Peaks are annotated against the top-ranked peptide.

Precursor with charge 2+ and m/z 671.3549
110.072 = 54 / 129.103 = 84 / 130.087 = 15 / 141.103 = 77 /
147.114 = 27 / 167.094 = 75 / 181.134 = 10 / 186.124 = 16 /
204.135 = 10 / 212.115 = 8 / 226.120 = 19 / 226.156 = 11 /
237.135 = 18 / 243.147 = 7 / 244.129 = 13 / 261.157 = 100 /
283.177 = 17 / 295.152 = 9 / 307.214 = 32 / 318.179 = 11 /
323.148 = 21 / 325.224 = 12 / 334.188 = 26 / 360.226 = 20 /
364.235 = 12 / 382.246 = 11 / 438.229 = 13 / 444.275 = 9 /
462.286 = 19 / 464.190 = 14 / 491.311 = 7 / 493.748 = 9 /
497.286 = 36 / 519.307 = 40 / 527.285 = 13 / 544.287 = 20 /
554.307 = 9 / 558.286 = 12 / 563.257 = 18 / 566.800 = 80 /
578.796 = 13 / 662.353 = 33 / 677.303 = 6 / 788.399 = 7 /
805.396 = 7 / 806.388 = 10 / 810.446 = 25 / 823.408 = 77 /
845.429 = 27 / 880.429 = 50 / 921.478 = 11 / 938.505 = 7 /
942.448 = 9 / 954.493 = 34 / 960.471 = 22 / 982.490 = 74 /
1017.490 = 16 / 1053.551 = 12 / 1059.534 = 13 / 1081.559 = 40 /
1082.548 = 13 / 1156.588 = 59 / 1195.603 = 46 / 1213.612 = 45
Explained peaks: 147.114 y_1, 261.157 y_2, 360.226 y_3, 497.286 y_4, 823.408 y_7, 960.471 y_8, 1059.534 y_9, 1156.588 y_10, 578.796 y_10 2+, 186.124 b_1, 283.177 b_2, 382.246 b_3, 519.307 b_4, 845.429 b_7, 982.490 b_8, 1081.559 b_9, 1195.603 b_10, 129.103 y_1-H2O, 130.087 y_1-NH3, 243.147 y_2-H2O, 244.129 y_2-NH3, 805.396 y_7-H2O, 806.388 y_7-NH3, 942.448 y_8-H2O, 364.235 b_3-H2O, 491.311 a_4, 954.493 a_8, 662.353 precursor-H2O 2+, 237.135 VH internal, 334.188 PVH internal, 464.190 HPND internal, 563.257 PNDHV internal, 677.303 PNDHVN internal, 110.072 imm(H)
Candidate: [Carbamidomethyl]-KPVHPNDHVNK (high, 85%)
Modifications: carbamidomethylation on the N-terminus; Chemical formula: C58H92N20O17; Explained intensity: 60%; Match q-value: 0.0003; Protein match: Fumarate hydratase, mitochondrial (Fh, P97807); Position in protein: 170-180; Species: Mus musculus; Order not shown by the fragments: P5-D7

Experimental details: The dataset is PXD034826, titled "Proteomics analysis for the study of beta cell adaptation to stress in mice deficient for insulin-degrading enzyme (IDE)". The sample was sourced from Mus musculus. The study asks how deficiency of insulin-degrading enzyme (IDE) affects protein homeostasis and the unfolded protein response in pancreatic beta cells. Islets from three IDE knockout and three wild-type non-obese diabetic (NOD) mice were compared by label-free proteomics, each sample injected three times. Sample details: strain: NOD; material: pancreatic islets. Proteins were cut into peptides with trypsin. Spectra from timsTOF. Fragments with a clear isotope pattern were recalculated as singly charged ions.